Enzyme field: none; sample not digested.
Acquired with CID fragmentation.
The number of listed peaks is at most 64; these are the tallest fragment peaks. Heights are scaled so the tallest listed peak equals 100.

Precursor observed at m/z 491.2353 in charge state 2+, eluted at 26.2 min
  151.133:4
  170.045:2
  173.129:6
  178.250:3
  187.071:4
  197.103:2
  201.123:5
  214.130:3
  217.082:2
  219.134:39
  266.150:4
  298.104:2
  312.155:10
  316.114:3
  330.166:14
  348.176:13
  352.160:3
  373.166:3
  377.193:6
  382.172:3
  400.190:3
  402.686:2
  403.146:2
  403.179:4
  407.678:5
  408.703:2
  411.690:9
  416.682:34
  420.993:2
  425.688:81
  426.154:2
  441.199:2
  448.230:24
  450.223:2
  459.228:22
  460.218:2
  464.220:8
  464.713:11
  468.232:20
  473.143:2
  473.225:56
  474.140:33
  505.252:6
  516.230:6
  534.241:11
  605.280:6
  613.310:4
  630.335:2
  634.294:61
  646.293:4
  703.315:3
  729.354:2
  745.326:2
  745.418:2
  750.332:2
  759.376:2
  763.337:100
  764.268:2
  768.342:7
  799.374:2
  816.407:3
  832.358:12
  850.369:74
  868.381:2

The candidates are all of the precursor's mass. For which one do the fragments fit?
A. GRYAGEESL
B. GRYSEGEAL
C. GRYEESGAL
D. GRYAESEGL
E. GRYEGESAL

A - GRYAGEESL.

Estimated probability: 99%
Peak identities:
mz,ion
187.071,internal GE
197.103,b2-NH3
201.123,y2-H2O
214.130,b2
217.082,internal ES
219.134,y2
298.104,internal GEE-H2O
316.114,internal GEE
330.166,y3-H2O
348.176,y3
373.166,b7-H2O²⁺
377.193,b3
382.172,b7²⁺
403.146,internal GEES
416.682,b8-H2O²⁺
425.688,b8²⁺
448.230,b4
505.252,b5
516.230,y5-H2O
534.241,y5
605.280,y6
634.294,b6
745.326,b7-H2O
750.332,y7-H2O
763.337,b7
768.342,y7
832.358,b8-H2O
850.369,b8